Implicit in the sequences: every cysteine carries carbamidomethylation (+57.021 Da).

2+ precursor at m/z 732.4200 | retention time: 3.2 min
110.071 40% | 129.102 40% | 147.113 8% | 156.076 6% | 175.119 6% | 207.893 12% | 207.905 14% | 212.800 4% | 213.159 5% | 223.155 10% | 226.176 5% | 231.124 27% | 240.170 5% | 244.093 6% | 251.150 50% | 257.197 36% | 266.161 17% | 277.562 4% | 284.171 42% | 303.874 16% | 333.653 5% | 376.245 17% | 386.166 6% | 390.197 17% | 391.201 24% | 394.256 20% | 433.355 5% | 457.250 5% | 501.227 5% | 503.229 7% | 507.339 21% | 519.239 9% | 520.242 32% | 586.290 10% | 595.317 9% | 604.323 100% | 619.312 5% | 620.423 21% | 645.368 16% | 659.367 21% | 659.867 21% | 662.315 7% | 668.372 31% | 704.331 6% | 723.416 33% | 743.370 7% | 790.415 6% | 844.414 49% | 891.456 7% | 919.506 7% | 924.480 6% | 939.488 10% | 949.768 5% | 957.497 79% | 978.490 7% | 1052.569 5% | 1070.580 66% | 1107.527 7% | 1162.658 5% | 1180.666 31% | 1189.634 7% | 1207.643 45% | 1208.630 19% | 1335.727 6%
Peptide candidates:
1. KKHLITTQTEHK, 99%
Mods: none | Intensity explained: 72% | Bond coverage: 8 of 11 | Protein match: Cysteine desulfurase (NFS1, Q9Y697) | Taxon: Homo sapiens | Neutral mass: 1462.825 Da
Assignments: 110.071 -> immonium H | 129.102 -> y1-H2O | 147.113 -> y1 | 223.155 -> HL-CO internal | 240.170 -> b2-NH3 | 251.150 -> HL internal | 257.197 -> b2 | 266.161 -> y2-H2O | 284.171 -> y2 | 376.245 -> b3-H2O | 394.256 -> b3 | 507.339 -> b4 | 595.317 -> y10-H2O 2+ | 604.323 -> y10 2+ | 620.423 -> b5 | 659.367 -> b11 2+ | 659.867 -> b11 2+ 13C | 668.372 -> y11 2+ | 723.416 -> prec-H2O 2+ | 743.370 -> y6 | 844.414 -> y7 | 939.488 -> y8-H2O | 957.497 -> y8 | 1052.569 -> y9-H2O | 1070.580 -> y9 | 1162.658 -> b10-H2O | 1180.666 -> b10 | 1189.634 -> y10-H2O | 1207.643 -> y10 | 1335.727 -> y11

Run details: Sample organism: Homo sapiens. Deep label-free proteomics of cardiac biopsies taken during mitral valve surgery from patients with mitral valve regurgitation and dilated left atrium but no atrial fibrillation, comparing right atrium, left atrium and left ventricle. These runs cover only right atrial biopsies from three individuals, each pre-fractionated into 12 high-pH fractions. The sample: material: right atrium biopsy; clinical group: mitral valve regurgitation; fraction: 2. Digestion protease: trypsin. Data were collected with HCD fragmentation on Q Exactive.